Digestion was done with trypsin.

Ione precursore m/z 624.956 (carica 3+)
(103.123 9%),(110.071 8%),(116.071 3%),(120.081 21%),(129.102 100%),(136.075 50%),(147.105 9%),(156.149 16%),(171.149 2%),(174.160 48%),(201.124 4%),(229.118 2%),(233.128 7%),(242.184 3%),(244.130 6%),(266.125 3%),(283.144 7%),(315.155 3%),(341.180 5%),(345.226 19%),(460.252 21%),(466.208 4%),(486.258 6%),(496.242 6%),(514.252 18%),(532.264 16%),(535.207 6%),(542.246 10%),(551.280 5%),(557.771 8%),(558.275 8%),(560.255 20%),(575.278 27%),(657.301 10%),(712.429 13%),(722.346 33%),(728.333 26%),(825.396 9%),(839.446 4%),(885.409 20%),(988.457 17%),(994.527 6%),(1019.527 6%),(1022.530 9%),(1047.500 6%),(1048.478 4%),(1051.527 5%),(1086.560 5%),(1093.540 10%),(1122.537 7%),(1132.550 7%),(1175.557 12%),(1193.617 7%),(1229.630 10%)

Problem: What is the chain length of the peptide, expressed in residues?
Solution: It contains 15 residues.

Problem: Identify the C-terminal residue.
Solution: Residue: arginine (R).

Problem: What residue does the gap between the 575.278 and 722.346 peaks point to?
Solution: The gap amounts to 147.068; the matching residue is phenylalanine (F) at residue mass 147.068.

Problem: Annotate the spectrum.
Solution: 345.226 is y3; 460.252 is y4; 575.278 is y5; 722.346 is y6; 885.409 is y7; 1048.478 is y8; 657.301 is b5; 728.333 is b6; 825.396 is b7; 988.457 is b8; 466.208 is int(HQEA); 110.071 is Imm-H; 120.081 is Imm-F; 136.075 is Imm-Y

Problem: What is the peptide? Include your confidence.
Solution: YVHQEAPYYFDN(deam)GIR
Probability correct: 0.99

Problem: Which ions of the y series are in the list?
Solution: y3, y4, y5, y6, y7 and y8.

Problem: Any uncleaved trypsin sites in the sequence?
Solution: No.

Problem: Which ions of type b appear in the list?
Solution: b5, b6, b7 and b8.